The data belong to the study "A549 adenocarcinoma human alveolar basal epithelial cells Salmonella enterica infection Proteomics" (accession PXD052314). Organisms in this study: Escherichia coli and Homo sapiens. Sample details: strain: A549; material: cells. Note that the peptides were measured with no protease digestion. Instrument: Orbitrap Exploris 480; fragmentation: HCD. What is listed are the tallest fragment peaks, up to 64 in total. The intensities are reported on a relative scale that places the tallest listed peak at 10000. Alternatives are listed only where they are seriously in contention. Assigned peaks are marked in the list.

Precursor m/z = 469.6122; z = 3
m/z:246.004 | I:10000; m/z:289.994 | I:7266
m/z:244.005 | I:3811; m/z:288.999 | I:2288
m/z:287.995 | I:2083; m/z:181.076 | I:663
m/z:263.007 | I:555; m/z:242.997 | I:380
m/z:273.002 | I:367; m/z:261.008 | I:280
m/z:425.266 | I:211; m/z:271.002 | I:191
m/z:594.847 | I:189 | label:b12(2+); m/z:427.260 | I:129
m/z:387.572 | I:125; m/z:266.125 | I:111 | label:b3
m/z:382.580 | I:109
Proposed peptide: GAHLQGGAKRVIIS (60%)
Neutral mass: 1405.815 Da